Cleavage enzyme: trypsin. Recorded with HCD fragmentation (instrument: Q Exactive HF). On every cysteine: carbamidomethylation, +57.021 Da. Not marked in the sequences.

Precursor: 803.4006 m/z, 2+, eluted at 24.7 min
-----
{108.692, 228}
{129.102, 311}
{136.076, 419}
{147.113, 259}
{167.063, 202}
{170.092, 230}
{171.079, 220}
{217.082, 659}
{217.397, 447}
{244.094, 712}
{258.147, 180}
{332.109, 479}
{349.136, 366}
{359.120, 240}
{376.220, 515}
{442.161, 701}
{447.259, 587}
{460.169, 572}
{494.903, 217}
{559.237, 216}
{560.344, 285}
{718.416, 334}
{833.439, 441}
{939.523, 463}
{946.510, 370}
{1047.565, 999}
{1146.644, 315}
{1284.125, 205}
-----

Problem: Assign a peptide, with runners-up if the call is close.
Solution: TDDQVTIDSALATQK (99%)

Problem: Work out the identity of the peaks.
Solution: 129.102 [y1-H2O+], 147.113 [y1+], 217.082 [b2+], 244.094 [int DQ], 258.147 [y2-NH3+], 332.109 [b3+], 359.120 [int DDQ], 376.220 [y3+], 442.161 [b4-H2O+], 447.259 [y4+], 460.169 [b4+], 559.237 [b5+], 560.344 [y5+], 718.416 [y7+], 833.439 [y8+], 1047.565 [y10+], 1146.644 [y11+]

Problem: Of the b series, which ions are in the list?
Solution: b2, b3, b4 and b5.

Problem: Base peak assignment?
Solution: The peak at m/z 1047.565 comes from y10+, that is, the last 10 residues (TIDSALATQK), charge 1+.

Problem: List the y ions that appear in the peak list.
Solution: y1, y3, y4, y5, y7, y8, y10 and y11.